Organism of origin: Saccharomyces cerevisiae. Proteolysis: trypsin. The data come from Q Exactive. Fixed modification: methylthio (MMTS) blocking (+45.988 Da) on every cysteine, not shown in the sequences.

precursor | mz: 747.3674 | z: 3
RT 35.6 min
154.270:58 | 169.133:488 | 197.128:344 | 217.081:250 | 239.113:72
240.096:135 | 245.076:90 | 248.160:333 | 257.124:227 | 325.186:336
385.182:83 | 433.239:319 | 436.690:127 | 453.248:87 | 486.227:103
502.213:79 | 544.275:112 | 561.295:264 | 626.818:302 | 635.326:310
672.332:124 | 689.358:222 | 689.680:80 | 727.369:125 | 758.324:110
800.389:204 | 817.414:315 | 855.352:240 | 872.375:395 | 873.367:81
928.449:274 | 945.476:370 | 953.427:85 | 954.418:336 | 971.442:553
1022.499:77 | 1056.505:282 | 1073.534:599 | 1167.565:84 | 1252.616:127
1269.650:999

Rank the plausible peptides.
DEKEQQNVPVQQQQQGQTK
Confidence: 99%

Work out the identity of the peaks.
y11: 1269.650
y9: 1073.534
b8: 971.442
internal VP-CO: 169.133
b7: 872.375
y8: 945.476
internal VP: 197.128
b8-NH3: 954.418
internal PVQ: 325.186
y2: 248.160
y4: 433.239
y7: 817.414
y11 2+: 635.326
y11-NH3 2+: 626.818
y9-NH3: 1056.505
y8-NH3: 928.449
y5: 561.295
a2: 217.081
b7-NH3: 855.352
internal QQ: 257.124
y6: 689.358
y7-NH3: 800.389
y11-NH3: 1252.616
b7 2+: 436.690
y6-NH3: 672.332
y5-NH3: 544.275
b6: 758.324
b8 2+: 486.227
b2: 245.076
b8-H2O: 953.427
b10: 1167.565
internal QQQ: 385.182
b4: 502.213

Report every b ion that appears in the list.
b2, b4, b6, b7, b8 and b10.